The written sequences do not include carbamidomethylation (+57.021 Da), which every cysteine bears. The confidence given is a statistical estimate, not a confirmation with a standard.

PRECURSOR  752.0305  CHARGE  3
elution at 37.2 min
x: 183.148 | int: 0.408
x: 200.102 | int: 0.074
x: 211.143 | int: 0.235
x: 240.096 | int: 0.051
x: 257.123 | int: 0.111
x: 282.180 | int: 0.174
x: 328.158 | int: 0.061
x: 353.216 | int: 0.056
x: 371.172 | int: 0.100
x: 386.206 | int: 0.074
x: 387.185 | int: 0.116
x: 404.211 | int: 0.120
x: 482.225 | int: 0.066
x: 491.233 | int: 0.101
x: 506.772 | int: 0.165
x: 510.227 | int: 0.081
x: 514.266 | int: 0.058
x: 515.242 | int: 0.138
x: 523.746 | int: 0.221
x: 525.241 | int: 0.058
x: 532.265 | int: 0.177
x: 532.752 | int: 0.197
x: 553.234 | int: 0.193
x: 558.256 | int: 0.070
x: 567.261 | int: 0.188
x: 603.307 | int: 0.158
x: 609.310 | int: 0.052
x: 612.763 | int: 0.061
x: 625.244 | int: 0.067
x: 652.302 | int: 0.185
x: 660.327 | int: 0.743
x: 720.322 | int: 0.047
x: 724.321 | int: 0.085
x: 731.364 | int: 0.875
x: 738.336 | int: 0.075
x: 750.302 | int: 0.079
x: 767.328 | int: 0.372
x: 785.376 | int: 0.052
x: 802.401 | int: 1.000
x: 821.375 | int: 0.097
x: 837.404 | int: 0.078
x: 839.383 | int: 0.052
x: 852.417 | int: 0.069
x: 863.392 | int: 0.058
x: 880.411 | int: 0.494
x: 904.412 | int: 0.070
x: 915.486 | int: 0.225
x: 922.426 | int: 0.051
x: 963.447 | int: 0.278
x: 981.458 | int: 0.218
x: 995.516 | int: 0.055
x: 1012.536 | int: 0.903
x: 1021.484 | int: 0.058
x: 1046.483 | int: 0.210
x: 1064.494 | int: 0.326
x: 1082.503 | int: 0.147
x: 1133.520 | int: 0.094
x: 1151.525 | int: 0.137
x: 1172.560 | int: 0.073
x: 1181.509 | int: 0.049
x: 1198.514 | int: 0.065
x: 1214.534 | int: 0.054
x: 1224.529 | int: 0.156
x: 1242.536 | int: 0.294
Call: [Carbamyl]-VTGDHVDLTTCPLAAGAQQEK [medium]
Neutral mass: 2253.070 Da
Peak assignments: 404.21 y3; 532.27 y4; 603.31 y5; 660.33 y6; 731.36 y7; 802.40 y8; 915.49 y9; 1012.54 y10; 506.77 y10^2+; 1172.56 y11; 553.23 b5; 652.30 b6; 767.33 b7; 880.41 b8; 981.46 b9; 491.23 b9^2+; 1082.50 b10; 1242.54 b11; 387.19 y3-17; 515.24 y4-17; 785.38 y8-17; 995.52 y10-17; 963.45 b9-18; 482.23 b9-18^2+; 1064.49 b10-18; 532.75 b10-18^2+; 1224.53 b11-18; 612.76 b11-18^2+; 525.24 a5; 852.42 a8; 1214.53 a11; 183.15 internal PL-28; 200.10 internal AQ; 211.14 internal PL; 257.12 internal QQ; 282.18 internal PLA; 328.16 internal AQQ; 353.22 internal PLAA; 371.17 internal CPL

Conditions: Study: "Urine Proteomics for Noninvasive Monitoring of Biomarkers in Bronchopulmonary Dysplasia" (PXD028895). organism=Homo sapiens. Digestion: trypsin. Instrument: Q Exactive; fragmentation: HCD.